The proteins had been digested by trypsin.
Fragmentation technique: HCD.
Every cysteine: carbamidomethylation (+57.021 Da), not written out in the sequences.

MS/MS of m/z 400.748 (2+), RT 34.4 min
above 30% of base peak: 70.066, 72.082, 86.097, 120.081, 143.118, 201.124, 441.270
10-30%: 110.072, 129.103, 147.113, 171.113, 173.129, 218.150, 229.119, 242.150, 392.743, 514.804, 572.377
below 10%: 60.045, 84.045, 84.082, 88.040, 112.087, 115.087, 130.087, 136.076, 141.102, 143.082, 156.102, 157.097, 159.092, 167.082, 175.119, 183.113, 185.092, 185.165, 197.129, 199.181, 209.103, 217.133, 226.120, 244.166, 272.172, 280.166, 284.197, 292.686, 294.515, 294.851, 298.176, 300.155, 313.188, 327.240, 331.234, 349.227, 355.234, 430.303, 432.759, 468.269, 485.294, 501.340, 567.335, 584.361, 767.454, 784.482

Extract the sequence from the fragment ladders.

In neutral form, the 2+ precursor at m/z 400.748 has a mass of 799.481 Da.

y ladder from the C-terminus, baseline water + proton = 19.018:
y1 147.113: +128.095 = K
y2 218.150: +71.037 = A
y3 331.234: +113.084 = L/I
y4 430.303: +99.069 = V
y5 501.340: +71.037 = A
y6 572.377: +71.037 = A
Delta (MH+ - last y): 228.11 = a gap that could be D + L/I, or E + V, or M + P

b series, read from the N-terminus, beginning at a proton (1.007):
b2 229.119: +228.112 = a gap that could be D + L/I, or E + V, or M + P
b3 300.155: +71.036 = A

From these steps alone: [228.112]AAVLAK. Read L as L or I.

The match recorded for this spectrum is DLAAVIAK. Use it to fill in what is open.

Gap 228.112 -> DL (228.111)
Calculated mass 799.480 Da; observed 799.481 Da.

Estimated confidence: very high
Fragment ions: 72.08 imm. V; 84.08 imm. K-NH3; 86.10 imm. L/I; 88.04 a1; 115.09 AA-CO internal; 129.10 y1-H2O; 130.09 y1-NH3; 143.08 AA internal; 143.12 AV-CO internal; 147.11 y1; 171.11 AV internal; 201.12 a2; 218.15 y2; 229.12 b2; 242.15 AAV internal; 284.20 AVI internal; 300.16 b3; 331.23 y3; 355.23 LAAV internal; 430.30 y4; 501.34 y5; 572.38 y6